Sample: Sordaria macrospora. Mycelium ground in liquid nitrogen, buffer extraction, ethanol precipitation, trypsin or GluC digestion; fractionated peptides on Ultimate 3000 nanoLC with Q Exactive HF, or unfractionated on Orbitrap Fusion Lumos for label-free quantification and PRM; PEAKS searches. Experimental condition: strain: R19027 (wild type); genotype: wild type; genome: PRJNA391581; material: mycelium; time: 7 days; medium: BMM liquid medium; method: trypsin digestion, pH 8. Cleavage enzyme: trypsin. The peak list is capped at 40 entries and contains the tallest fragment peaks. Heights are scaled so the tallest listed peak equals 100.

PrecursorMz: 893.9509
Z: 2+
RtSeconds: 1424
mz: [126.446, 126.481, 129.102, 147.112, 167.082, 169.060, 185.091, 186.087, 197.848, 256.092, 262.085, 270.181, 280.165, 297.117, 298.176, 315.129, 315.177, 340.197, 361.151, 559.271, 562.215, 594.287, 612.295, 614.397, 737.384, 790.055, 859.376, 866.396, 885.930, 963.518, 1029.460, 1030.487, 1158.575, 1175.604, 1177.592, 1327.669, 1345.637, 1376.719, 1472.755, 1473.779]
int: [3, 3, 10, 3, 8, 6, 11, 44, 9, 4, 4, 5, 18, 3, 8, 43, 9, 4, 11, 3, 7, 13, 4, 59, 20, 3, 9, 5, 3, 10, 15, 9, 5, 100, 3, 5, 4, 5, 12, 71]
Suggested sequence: NAEPSIPDAYDPNKKK - 0.90
PTMs: none | Molecular formula: C78H123N21O27 | Precursor mass error: -1.4 ppm | Matched intensity: 62% | Stretches of unproven order: N1-A2, P4-I6, P7-D8, A9-D11, P12-K15
Fragment annotation:
y1: 147.112
y5: 614.397
y8: 963.518
y10: 1175.604
b2: 186.087
b3: 315.129
b6: 612.295
y1-H2O: 129.102
y10-NH3: 1158.575
b2-NH3: 169.060
b3-H2O: 297.117
b6-H2O: 594.287
int PS-H2O: 167.082
int PS: 185.091
int PSI-H2O: 280.165
int PSI: 298.176
int PNK: 340.197
int PDAYD: 562.215